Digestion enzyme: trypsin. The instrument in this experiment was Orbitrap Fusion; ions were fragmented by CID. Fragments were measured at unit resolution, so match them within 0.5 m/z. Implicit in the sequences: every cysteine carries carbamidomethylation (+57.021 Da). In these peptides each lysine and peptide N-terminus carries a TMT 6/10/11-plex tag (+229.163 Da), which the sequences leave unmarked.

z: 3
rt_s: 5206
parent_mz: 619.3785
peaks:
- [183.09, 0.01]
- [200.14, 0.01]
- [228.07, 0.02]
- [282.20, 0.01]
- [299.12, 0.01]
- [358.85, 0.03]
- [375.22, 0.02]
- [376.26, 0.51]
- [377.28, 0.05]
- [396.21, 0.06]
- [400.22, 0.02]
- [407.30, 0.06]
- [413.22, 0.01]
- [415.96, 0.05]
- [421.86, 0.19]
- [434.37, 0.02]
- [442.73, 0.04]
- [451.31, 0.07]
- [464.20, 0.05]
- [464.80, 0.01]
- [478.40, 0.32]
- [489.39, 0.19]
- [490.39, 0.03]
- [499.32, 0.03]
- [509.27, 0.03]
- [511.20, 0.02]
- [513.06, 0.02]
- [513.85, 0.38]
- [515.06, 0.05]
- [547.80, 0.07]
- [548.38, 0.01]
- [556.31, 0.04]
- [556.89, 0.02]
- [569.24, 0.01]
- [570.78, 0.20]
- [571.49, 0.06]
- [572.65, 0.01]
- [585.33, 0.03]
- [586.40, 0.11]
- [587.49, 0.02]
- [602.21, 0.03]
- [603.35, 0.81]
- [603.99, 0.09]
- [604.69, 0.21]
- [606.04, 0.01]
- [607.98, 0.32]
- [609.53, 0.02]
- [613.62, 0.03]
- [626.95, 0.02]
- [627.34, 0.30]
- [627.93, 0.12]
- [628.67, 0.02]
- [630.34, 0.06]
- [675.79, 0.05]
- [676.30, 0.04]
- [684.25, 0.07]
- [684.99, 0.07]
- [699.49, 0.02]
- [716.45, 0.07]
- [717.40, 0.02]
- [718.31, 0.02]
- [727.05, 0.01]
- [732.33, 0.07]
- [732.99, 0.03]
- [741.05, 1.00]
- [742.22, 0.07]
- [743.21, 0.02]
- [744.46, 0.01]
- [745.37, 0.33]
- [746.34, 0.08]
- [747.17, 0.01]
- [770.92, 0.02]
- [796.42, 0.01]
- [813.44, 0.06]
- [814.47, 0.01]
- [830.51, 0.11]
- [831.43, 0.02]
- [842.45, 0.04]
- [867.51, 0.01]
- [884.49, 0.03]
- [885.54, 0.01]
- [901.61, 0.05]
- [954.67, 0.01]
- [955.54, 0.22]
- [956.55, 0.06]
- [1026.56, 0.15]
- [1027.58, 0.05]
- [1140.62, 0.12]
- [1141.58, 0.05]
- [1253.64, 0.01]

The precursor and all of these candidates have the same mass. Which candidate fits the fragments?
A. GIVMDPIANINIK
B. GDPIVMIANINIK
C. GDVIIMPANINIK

A. b and y ions with a match: 20 for A, 15 for B and 15 for C.

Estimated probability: 0.99
Peak assignments: 358.85 y4^2 | 376.26 y1 | 377.28 y1 13C | 400.22 b2 | 421.86 b6^2 | 451.31 y6^2 | 478.40 b7^2 | 489.39 y2 | 490.39 y2 13C | 499.32 b3 | 513.85 b8^2 | 556.31 y8^2 | 570.78 b9^2 | 585.33 y3-18 | 586.40 y3-17 | 587.49 y3-17 13C | 603.35 y3 | 627.34 b10^2 | 630.34 b4 | 699.49 y4-17 | 716.45 y4 | 717.40 y4 13C | 741.05 b12^2 | 745.37 b5 | 746.34 b5 13C | 813.44 y5-17 | 814.47 y5-17 13C | 830.51 y5 | 831.43 y5 13C | 842.45 b6 | 884.49 y6-17 | 885.54 y6-17 13C | 901.61 y6 | 955.54 b7 | 956.55 b7 13C | 1026.56 b8 | 1027.58 b8 13C | 1140.62 b9 | 1141.58 b9 13C